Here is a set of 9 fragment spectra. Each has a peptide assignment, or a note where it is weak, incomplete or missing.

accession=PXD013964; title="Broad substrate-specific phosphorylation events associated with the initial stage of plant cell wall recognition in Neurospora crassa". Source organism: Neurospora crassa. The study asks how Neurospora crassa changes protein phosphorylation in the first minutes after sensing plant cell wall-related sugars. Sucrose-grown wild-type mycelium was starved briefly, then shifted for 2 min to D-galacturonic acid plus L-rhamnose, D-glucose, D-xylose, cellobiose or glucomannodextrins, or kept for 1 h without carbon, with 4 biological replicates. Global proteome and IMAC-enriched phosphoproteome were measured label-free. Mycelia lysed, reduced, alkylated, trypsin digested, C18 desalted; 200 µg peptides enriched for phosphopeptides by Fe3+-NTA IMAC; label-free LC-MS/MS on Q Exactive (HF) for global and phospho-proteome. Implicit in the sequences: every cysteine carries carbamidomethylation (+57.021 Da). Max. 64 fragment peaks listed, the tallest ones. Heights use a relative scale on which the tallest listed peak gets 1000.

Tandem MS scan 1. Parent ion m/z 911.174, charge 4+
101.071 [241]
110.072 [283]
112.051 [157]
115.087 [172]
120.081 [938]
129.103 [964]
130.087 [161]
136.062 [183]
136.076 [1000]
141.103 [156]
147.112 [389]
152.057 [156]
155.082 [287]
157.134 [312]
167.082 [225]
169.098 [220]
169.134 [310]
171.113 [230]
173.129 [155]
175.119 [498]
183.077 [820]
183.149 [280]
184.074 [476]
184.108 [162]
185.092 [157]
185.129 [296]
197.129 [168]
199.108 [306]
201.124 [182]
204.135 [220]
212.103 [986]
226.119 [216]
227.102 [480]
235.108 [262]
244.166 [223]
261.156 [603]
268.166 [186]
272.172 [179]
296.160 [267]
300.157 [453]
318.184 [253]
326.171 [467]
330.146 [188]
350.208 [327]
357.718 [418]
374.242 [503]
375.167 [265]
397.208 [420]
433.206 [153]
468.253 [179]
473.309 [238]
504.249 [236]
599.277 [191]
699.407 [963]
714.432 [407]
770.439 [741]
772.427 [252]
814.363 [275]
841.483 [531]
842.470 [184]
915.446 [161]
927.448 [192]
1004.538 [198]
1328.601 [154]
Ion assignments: no assignments
Possible peptides: unknown

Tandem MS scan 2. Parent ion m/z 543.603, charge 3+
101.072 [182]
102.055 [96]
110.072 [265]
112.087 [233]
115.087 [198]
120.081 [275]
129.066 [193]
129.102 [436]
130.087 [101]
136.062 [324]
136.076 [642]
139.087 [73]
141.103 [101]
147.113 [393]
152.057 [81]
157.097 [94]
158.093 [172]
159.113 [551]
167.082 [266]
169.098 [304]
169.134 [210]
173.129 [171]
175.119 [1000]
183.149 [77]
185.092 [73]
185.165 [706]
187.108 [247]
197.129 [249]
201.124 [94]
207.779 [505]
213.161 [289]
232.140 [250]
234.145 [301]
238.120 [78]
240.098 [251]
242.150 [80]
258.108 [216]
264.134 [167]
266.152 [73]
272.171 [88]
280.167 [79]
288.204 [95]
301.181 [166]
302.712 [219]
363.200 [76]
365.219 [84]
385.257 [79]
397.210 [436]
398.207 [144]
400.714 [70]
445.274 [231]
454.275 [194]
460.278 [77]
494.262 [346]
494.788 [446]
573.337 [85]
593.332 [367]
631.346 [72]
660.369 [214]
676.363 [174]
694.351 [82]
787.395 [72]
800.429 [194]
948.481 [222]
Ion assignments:
| m/z | ion |
|---|---|
| 101.072 | Q immonium |
| 102.055 | E immonium |
| 129.102 | y1-H2O |
| 130.087 | y1-NH3 |
| 136.076 | Y immonium |
| 147.113 | y1 |
| 185.165 | a2 |
| 213.161 | b2 |
| 234.145 | y2 |
| 397.210 | y3 |
| 398.207 | y3+i |
| 593.332 | y5 |
| 676.363 | y6-H3PO4 |
| 948.481 | y9-H3PO4 |
Possible peptides:
#1 VLEQLSGQT(ph)PVYSK - more likely than not, 70%
#2 VLEQLS(ph)GQTPVYSK - less likely, 30%
The fragments leave the site open.

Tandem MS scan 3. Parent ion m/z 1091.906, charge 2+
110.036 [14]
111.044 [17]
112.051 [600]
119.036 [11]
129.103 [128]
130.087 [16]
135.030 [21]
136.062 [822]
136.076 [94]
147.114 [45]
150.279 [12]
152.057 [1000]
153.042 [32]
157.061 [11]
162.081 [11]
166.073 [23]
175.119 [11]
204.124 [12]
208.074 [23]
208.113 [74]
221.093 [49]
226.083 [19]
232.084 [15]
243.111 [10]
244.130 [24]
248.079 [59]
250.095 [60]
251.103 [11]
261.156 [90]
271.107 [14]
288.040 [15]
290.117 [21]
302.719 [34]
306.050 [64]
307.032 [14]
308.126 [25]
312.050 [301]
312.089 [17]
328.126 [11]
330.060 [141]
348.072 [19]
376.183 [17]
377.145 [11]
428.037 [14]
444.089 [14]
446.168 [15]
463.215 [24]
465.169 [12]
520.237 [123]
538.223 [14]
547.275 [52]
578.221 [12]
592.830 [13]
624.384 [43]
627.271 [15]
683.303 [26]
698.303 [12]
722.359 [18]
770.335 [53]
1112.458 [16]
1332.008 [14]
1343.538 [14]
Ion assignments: no assignments
Possible peptides: no peptide assigned

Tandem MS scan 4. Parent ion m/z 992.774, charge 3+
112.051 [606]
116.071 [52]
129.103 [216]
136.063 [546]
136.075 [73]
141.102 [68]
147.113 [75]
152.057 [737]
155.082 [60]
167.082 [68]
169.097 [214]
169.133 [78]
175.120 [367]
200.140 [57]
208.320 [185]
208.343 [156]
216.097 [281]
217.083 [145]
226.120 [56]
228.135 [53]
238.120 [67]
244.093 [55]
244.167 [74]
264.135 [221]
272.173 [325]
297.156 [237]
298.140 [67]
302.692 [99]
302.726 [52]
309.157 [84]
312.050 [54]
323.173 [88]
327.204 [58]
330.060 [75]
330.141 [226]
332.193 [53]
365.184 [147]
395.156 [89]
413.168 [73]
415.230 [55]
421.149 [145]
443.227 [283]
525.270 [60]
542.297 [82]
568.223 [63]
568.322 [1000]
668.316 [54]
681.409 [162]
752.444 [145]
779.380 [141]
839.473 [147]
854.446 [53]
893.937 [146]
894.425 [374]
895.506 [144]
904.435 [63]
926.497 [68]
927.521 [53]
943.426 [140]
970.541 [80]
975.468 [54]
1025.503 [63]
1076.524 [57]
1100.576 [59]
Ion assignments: no assignments
Possible peptides: no reliable match

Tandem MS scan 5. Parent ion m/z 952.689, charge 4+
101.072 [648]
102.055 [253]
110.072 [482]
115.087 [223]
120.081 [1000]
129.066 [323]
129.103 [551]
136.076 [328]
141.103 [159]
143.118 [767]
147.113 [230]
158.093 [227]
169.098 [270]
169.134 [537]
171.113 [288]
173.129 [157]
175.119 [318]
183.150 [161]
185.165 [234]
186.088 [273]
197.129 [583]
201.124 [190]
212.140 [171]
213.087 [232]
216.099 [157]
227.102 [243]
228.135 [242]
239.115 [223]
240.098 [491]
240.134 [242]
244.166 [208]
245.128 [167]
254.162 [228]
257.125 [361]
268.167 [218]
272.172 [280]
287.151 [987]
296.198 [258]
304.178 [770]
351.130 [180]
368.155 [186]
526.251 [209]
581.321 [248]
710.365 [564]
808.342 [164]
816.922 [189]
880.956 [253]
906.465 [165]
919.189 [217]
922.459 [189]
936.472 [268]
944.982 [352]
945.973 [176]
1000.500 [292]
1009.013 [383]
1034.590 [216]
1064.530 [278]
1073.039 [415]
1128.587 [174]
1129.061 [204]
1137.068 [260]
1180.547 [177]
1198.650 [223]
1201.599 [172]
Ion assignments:
| m/z | ion |
|---|---|
| 101.072 | Q immonium |
| 102.055 | E immonium |
| 110.072 | H immonium |
| 120.081 | F immonium |
| 158.093 | y1-NH3 |
| 175.119 | y1 |
| 186.088 | int. QG |
| 213.087 | int. PD |
| 227.102 | int. EP |
| 254.162 | y2-H2O |
| 257.125 | int. QQ |
| 272.172 | y2 |
| 287.151 | b2-NH3 |
| 304.178 | b2 |
| 526.251 | b9-H3PO4^2 |
| 581.321 | b5-H3PO4 |
| 710.365 | b6-H3PO4 |
| 808.342 | b6 |
| 816.922 | y13^2 |
| 880.956 | y14^2 |
| 936.472 | y15-NH3^2 |
| 944.982 | y15^2 |
| 1009.013 | y16^2 |
| 1064.530 | y17-NH3^2 |
| 1073.039 | y17^2 |
| 1137.068 | y18^2 |
Possible peptides:
#1 FRPPT(ph)EPDEEQQQQQQQQQQQQQGHEIRPR as its M+1 isotope - more likely than not, 80%
#2 FRPPT(ph)EPDEEQQ(deam)QQQQQQQQQQQGHEIRPR - less likely, 10%
The extra dalton could be deamidation or an isotope peak.

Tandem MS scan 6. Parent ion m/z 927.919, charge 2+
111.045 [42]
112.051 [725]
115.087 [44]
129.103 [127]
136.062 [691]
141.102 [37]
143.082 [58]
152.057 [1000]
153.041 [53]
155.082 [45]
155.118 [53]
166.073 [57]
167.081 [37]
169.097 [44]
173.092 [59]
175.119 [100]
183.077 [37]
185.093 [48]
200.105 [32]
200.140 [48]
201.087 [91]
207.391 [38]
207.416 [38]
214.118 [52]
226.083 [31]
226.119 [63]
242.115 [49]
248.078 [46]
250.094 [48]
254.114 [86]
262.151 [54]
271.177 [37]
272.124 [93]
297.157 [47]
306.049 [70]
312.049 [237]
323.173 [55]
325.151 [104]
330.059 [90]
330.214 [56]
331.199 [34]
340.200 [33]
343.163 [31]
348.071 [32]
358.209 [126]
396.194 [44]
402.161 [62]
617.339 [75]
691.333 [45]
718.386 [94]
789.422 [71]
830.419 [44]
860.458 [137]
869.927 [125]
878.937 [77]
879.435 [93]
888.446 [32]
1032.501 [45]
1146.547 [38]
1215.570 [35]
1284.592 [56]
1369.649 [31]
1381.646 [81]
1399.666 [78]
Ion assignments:
| m/z | ion |
|---|---|
| 175.119 | y1 |
| 200.140 | b2 |
| 262.151 | y2 |
| 330.214 | a4 |
| 340.200 | b4-H2O |
| 358.209 | b4 |
| 617.339 | y6 |
| 718.386 | y7 |
| 789.422 | y8 |
| 860.458 | y9 |
| 878.937 | precursor-H3PO4^2 |
| 879.435 | precursor-H3PO4^2+i |
| 1032.501 | y11 |
| 1146.547 | y12 |
| 1215.570 | y13-H3PO4 |
| 1399.666 | y15-H3PO4 |
Possible peptides:
#1 KASAPSS(ph)NGDAATGANISR - about even, 60%
#2 KASAPS(ph)SNGDAATGANISR - less likely, 35%
The fragments leave the site open.

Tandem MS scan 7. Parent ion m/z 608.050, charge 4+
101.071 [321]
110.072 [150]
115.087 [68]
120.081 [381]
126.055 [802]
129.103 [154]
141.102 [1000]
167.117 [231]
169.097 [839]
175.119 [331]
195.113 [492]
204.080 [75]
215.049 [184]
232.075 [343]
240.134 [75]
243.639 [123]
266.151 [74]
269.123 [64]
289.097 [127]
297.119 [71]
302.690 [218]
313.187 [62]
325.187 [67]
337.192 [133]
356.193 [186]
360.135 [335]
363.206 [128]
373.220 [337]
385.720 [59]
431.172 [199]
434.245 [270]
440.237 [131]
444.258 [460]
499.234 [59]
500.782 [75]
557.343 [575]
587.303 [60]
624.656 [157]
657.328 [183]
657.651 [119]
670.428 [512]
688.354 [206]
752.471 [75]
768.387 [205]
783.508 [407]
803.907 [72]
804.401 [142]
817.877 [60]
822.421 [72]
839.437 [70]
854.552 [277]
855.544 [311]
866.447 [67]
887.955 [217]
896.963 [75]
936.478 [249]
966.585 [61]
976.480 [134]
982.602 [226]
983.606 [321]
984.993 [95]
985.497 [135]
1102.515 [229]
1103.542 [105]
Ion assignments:
| m/z | ion |
|---|---|
| 101.071 | Q immonium |
| 110.072 | H immonium |
| 120.081 | F immonium |
| 141.102 | a2 |
| 169.097 | b2 |
| 175.119 | y1 |
| 240.134 | int. PAA |
| 266.151 | b3 |
| 337.192 | int. PPAA |
| 363.206 | b4 |
| 434.245 | int. PPPAA |
| 440.237 | y3 |
| 587.303 | y4 |
| 657.328 | y17^3 |
| 657.651 | y17^3+i |
| 688.354 | y5 |
| 768.387 | y13-H3PO4^2 |
| 803.907 | y14-H3PO4^2 |
| 822.421 | b17-H3PO4^2 |
| 839.437 | y15-H3PO4^2 |
| 887.955 | y16-H3PO4^2 |
| 936.478 | y17-H3PO4^2 |
| 976.480 | y17-H2O^2 |
| 984.993 | y18-H3PO4^2 |
| 985.497 | y18-H3PO4^2+i |
| 1102.515 | y9 |
Possible peptides:
#1 APPPPPPAAPPRT(ph)PTTDTFHQR - more likely than not, 80%
#2 APPPPPPAAPPRTPT(ph)TDTFHQR - less likely, 10%
#3 APPPPPPAAPPRTPTT(ph)DTFHQR - less likely, 10%
The fragments leave the site open.

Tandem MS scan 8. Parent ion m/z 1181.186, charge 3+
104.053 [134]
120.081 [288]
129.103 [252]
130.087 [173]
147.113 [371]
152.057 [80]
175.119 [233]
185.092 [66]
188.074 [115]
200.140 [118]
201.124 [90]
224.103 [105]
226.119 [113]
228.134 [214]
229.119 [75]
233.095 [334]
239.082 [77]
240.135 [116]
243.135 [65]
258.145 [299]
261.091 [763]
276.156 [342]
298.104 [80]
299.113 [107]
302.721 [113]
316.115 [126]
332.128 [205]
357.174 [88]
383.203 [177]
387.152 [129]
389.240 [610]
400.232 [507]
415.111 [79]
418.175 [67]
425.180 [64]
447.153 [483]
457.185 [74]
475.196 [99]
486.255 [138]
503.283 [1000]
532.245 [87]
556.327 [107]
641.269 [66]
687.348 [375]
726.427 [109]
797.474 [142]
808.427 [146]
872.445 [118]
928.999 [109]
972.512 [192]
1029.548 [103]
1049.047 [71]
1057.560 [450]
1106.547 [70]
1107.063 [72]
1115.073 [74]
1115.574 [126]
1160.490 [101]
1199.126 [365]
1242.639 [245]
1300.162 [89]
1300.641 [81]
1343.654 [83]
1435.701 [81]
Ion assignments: no assignments
Possible peptides: not identified

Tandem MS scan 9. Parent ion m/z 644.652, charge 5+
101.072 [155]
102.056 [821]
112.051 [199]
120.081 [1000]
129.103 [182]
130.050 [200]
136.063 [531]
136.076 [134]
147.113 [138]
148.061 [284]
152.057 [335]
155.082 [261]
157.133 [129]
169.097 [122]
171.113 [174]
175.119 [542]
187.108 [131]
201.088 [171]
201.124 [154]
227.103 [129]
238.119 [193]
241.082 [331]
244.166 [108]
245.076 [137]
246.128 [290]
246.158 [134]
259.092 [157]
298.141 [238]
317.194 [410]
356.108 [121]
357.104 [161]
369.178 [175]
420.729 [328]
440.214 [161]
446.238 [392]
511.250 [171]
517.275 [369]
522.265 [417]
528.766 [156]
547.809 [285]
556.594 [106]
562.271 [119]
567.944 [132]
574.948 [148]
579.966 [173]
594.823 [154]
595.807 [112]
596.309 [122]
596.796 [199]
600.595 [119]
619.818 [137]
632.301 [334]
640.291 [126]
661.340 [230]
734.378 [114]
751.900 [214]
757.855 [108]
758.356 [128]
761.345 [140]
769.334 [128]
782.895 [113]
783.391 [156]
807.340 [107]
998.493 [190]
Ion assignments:
| m/z | ion |
|---|---|
| 102.056 | E immonium |
| 120.081 | F immonium |
| 169.097 | b2 |
| 175.119 | y1 |
| 246.158 | y2 |
| 298.141 | b3 |
| 317.194 | y3 |
| 369.178 | b4 |
| 440.214 | b5 |
| 446.238 | y4 |
| 511.250 | b6 |
| 517.275 | y5 |
| 632.301 | y6 |
| 640.291 | b7 |
| 761.345 | y7 |
| 769.334 | b8 |
Possible peptides:
#1 APEAAAEEEEEDVDLFGS(ph)DDEEEDAEAAR as its M+1 isotope - almost certain, 99%